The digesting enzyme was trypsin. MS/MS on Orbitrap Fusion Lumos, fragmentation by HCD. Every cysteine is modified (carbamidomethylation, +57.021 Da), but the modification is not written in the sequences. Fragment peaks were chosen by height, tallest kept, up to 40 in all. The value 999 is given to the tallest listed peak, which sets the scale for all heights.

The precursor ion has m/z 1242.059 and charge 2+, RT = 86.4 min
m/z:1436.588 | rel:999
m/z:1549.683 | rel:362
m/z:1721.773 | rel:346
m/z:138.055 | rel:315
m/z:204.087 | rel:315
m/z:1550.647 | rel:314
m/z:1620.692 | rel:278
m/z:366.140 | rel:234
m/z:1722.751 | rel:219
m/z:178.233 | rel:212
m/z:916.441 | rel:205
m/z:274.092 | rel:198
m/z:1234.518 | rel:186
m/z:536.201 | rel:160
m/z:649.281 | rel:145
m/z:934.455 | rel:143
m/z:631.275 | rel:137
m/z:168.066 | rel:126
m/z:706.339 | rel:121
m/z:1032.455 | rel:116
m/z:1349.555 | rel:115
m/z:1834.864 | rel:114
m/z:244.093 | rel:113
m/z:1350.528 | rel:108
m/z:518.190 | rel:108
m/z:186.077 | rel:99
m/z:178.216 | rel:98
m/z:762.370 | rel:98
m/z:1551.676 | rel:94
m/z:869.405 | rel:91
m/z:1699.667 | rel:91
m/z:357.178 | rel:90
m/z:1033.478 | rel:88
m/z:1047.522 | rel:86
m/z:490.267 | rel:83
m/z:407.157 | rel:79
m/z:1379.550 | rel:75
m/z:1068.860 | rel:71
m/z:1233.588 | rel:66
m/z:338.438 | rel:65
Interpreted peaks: 490.267 -> y4; 706.339 -> y6 +TD; 869.405 -> y7 +Y; 1032.455 -> y8 +Y; 1234.518 -> y10 +SD; 1349.555 -> y11 +D; 1436.588 -> y12 +S; 1549.683 -> y13 +I; 1620.692 -> y14 +A; 1721.773 -> y15 +T; 1834.864 -> y16 +L; 407.157 -> b3 +EYN; 536.201 -> b4 +E; 649.281 -> b5 +L; 762.370 -> b6 +L; 934.455 -> b8 +TA; 1047.522 -> b9 +I; 518.190 -> b4-H2O; 631.275 -> b5-H2O; 916.441 -> b8-H2O; 244.093 -> internal NE; 357.178 -> internal NEL
Rank 1: EYNELLTAISDSDYYTDDVTR (high, 99%)
Formula: C107H159N25O43 | Theoretical neutral mass: 2482.1024 Da | Share of listed intensity explained: 60% | Bond coverage: 13 of 20 | Neutral mass: 2482.103 Da